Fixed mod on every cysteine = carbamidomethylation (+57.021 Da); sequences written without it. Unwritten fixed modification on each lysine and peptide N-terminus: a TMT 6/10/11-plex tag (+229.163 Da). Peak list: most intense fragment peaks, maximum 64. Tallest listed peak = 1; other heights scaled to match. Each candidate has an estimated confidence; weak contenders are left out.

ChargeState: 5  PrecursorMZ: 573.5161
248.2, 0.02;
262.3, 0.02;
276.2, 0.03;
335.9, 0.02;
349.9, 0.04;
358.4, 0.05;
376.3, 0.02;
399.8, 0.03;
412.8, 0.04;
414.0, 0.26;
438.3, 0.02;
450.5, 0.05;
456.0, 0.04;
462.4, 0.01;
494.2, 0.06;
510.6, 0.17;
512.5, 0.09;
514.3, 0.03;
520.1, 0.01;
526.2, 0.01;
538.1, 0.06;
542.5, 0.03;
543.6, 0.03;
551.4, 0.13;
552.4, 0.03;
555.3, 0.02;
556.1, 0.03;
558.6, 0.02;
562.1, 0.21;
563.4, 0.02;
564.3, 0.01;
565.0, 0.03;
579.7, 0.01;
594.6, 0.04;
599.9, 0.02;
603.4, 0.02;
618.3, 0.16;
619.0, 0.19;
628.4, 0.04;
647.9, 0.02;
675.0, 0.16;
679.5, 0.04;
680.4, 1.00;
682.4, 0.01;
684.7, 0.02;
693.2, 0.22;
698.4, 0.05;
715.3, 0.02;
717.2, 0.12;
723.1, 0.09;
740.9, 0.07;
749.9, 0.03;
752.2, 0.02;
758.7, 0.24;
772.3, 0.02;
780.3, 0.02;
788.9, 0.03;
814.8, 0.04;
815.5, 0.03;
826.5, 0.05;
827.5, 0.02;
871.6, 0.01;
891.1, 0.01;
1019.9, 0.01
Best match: HALFQPCDGEMIIVLHFHLK
Confidence: 0.99
Elemental formula: C127[13C]8H209N31[15N]2O31S2; Theoretical neutral mass: 2862.5443 Da; Mass error: -0.1 ppm; Explained intensity: 66%; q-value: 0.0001; Source protein: FACT complex subunit SPT16 (SUPT16H, Q9Y5B9); Measured neutral mass: 2862.544 Da
What each peak is:
248.2, 0.02 [n/a];
262.3, 0.02 [n/a];
276.2, 0.03 [b3++];
335.9, 0.02 [n/a];
349.9, 0.04 [b4++];
358.4, 0.05 [n/a];
376.3, 0.02 [y1+];
399.8, 0.03 [n/a];
412.8, 0.04 [n/a];
414.0, 0.26 [b5++];
438.3, 0.02 [b2+];
450.5, 0.05 [n/a];
456.0, 0.04 [n/a];
462.4, 0.01 [n/a];
494.2, 0.06 [n/a];
510.6, 0.17 [n/a];
512.5, 0.09 [y6++];
514.3, 0.03 [n/a];
520.1, 0.01 [n/a];
526.2, 0.01 [n/a];
538.1, 0.06 [n/a];
542.5, 0.03 [b7++];
543.6, 0.03 [n/a];
551.4, 0.13 [b3+];
552.4, 0.03 [b3+ iso1];
555.3, 0.02 [n/a];
556.1, 0.03 [n/a];
558.6, 0.02 [n/a];
562.1, 0.21 [y7++];
563.4, 0.02 [n/a];
564.3, 0.01 [n/a];
565.0, 0.03 [n/a];
579.7, 0.01 [n/a];
594.6, 0.04 [n/a];
599.9, 0.02 [b8++];
603.4, 0.02 [n/a];
618.3, 0.16 [y8++];
619.0, 0.19 [n/a];
628.4, 0.04 [b9++];
647.9, 0.02 [n/a];
675.0, 0.16 [y9++];
679.5, 0.04 [n/a];
680.4, 1.00 [y15+++ or b4-H2O+];
682.4, 0.01 [n/a];
684.7, 0.02 [n/a];
693.2, 0.22 [b10++];
698.4, 0.05 [b4+];
715.3, 0.02 [n/a];
717.2, 0.12 [n/a];
723.1, 0.09 [y16+++];
740.9, 0.07 [n/a];
749.9, 0.03 [n/a];
752.2, 0.02 [n/a];
758.7, 0.24 [b11++];
772.3, 0.02 [n/a];
780.3, 0.02 [n/a];
788.9, 0.03 [n/a];
814.8, 0.04 [b12++];
815.5, 0.03 [n/a];
826.5, 0.05 [b5+];
827.5, 0.02 [b5+ iso1];
871.6, 0.01 [n/a];
891.1, 0.01 [n/a];
1019.9, 0.01 [n/a]

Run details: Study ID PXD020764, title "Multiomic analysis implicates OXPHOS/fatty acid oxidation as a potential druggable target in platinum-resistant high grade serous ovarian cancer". Taxonomy: Homo sapiens. The sample: material: cells; health: high grade serous ovarian cancer; extract: acetyl-lysine peptide enrichment (acetylome); multiplexed conditions: cell line pairs (platinum-sensitive and resistant), carboplatin 8 h, 24 h or vehicle, plus bridge channel. Proteins were subjected to digestion with trypsin. The instrument in this experiment was Orbitrap Fusion; ions were fragmented by CID. MS2 resolution: low (0.5 m/z tolerance).